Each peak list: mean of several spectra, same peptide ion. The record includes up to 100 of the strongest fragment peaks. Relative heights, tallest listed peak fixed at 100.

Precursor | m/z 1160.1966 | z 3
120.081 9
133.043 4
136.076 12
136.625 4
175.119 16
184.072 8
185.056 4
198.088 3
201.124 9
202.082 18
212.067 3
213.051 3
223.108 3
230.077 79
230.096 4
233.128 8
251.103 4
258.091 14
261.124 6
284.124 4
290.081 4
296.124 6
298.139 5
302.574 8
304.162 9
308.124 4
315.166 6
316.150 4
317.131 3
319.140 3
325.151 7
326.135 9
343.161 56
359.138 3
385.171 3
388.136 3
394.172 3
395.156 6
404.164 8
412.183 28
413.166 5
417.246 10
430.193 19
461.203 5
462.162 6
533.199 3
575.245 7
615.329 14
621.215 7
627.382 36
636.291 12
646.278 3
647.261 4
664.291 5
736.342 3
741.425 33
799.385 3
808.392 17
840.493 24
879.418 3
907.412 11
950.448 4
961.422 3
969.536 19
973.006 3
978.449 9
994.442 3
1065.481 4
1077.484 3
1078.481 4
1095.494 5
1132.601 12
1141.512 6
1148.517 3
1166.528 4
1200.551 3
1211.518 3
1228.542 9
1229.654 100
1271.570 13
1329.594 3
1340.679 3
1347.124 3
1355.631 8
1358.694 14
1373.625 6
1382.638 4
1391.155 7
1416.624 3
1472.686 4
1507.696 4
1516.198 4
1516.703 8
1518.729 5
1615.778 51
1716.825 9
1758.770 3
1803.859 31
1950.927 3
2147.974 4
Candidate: NDLSYAGNFLNM[Carbamidomethyl]MFSTPC[Carbamidomethyl]EPYEVNPILER
Probability correct: 50%
Competing matches: NDLSYAGNFLNMM[Carbamidomethyl]FSTPC[Carbamidomethyl]EPYEVNPILER, probability 50%
Protein match: Citrate synthase (gltA, P0ABH7); Organism: Escherichia coli
Peaks accounted for, assuming the first:
mz,ion
1229.654,y10
230.077,b2
343.161,b3
1615.778,y13
627.382,y5
741.425,y6
1803.859,y15
412.183,b4-H2O
840.493,y7
969.536,y8
430.193,b4
202.082,a2
808.392,y13 2+
175.119,y1
615.329,y10 2+
1358.694,y11
258.091,int(PC[Carbamidomethyl])
1132.601,y9
636.291,a6
136.076,Imm-Y
417.246,y3
201.124,int(LS)
326.135,b3-NH3
304.162,y2
120.081,Imm-F
1716.825,y14
1516.703,y25-H2O 2+ isotope
233.128,int(PY-CO)
575.245,b5-H2O
325.151,b3-H2O
315.166,a3
261.124,int(PY)
298.139,int(DLS-H2O)
1518.729,y12
413.166,b4-NH3
664.291,b6
133.043,Imm-C(cam)
230.096,int(PC[Carbamidomethyl]-CO)
290.081,int(C[Carbamidomethyl]E)
1516.198,y25-H2O 2+
316.150,int(DLS)
647.261,b6-NH3
1078.481,b10-NH3
251.103,int(SY)
213.051,b2-NH3
319.140,int(GNF)
212.067,b2-H2O
359.138,int(TPC[Carbamidomethyl])
223.108,int(SY-CO)
1950.927,y16
646.278,b6-H2O
799.385,y13-H2O 2+
1340.679,y11-H2O

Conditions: Sample from Escherichia coli. Fragmentation used: HCD.